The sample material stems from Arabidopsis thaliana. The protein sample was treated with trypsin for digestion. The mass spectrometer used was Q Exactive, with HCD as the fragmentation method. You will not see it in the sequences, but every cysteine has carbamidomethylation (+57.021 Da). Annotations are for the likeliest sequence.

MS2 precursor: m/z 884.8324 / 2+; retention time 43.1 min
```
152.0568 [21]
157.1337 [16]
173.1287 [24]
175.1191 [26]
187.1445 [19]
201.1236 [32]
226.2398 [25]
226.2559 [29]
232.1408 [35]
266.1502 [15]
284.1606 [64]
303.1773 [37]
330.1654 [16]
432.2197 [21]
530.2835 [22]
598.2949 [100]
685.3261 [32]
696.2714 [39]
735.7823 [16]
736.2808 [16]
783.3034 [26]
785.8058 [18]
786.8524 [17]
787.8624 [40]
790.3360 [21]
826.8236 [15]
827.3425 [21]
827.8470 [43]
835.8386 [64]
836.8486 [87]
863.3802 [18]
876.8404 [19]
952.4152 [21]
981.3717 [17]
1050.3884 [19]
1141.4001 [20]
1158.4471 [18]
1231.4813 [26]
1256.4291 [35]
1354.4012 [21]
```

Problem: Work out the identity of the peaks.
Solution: 175.12 (y1), 232.14 (y2), 303.18 (y3), 432.22 (y4), 696.27 (y6), 783.30 (y7), 1354.40 (y11), 201.12 (b2), 530.28 (b5), 598.29 (y6-H3PO4), 685.33 (y7-H3PO4), 981.37 (y9-H3PO4), 1141.40 (y10-H3PO4), 1256.43 (y11-H3PO4), 735.78 (y13-H3PO4^2+), 284.16 (b3-H2O), 173.13 (a2), 835.84 (prec-H3PO4^2+), 330.17 (internal TLD), 736.28 (y13-H3PO4^2+ isotope)

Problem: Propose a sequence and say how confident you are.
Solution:
* VTTLDCS(+79.97)ESPS(+79.97)EAGR (confidence 98%)

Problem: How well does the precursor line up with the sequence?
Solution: The calculated value is m/z 884.8285, and the resulting error is +4.4 ppm.

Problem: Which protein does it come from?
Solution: Protein CROWDED NUCLEI 4 (CRWN4, Q9FLH0), residues 962 to 976 (other genes whose proteins hold it: 5).

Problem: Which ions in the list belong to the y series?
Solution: y1, y2, y3, y4, y6, y7 and y11.